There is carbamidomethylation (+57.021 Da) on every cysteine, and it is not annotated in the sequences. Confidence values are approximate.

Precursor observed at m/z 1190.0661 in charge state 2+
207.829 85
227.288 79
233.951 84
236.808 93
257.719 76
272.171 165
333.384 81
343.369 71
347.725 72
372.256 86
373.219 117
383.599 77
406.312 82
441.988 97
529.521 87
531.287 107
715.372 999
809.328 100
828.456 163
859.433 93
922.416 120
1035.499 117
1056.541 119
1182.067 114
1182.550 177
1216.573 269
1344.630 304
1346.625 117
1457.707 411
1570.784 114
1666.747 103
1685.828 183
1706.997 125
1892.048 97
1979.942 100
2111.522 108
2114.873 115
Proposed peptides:
1) GKSEYEDILQCNNLPSSATPR (confidence 99%)
Modified residues: only the fixed ones
Elemental formula: C99H159N29O37S
Precursor mass error: +0.2 ppm
Share of listed intensity explained: 58%
Cleavages seen: 11 of 20
Source protein: Zgc:152830 (zgc:152830, A0A671U9K6)
Protein positions: 435-455
Precursor neutral mass: 2378.118 Da
Order not fixed by the main ion series: G1-E6, P15-S16, S17-A18, P20-R21
Peak labels:
  272.17 y2
  373.22 y3
  531.29 y5
  715.37 y7
  809.33 b7
  828.46 y8
  922.42 b8
  1035.50 b9
  1056.54 y10
  1216.57 y11
  1344.63 y12
  1457.71 y13
  1685.83 y15

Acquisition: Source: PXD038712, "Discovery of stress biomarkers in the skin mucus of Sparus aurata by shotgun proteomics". The analysed material came from Sparus aurata. Conditions of this sample: material: skin mucus; treatment: hypoxia. Digestion was done with trypsin. Recorded on Q Exactive.